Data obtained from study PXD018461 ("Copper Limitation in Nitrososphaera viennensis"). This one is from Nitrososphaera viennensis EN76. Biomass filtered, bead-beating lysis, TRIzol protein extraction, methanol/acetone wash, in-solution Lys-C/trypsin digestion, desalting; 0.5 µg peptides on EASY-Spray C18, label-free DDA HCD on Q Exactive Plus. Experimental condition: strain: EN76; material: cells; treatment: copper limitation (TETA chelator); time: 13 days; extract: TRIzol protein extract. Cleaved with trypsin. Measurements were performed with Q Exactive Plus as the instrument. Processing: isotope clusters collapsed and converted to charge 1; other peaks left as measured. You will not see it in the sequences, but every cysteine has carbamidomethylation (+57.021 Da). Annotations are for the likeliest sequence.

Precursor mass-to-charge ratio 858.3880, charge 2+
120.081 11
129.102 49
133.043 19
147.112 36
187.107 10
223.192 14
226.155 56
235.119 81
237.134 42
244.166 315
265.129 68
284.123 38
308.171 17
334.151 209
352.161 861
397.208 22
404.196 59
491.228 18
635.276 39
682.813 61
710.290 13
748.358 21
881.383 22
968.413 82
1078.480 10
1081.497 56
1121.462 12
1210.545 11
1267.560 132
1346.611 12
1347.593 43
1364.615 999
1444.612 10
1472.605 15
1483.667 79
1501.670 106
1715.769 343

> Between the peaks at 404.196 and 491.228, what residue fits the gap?
Gap of 87.032 observed, consistent with residue mass 87.032 for serine (S).

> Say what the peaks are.
mz,ion
1364.62,y12
352.16,b3
1715.77,p
244.17,y2
334.15,b3-H2O
1267.56,y11
1501.67,y13
968.41,y8
235.12,internal-HP
1483.67,y13-H2O
682.81,y12²⁺
404.20,y3
1081.50,y9
226.16,y2-H2O
129.10,y1-H2O
1347.59,y12-NH3
237.13,internal-VH
635.28,b6
284.12,internal-PGE
147.11,y1
881.38,y7
397.21,internal-PGEI
748.36,b7
133.04,imm(C(cam))
491.23,y4
1472.61,b13
1346.61,y12-H2O
120.08,imm(F)
1210.55,y10
1444.61,a13
187.11,a2
1078.48,b10

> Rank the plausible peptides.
{"DVHPGEISENFSCPK": "firm, 99%"}

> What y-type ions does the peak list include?
y1, y2, y3, y4, y7, y8, y9, y10, y11, y12 and y13.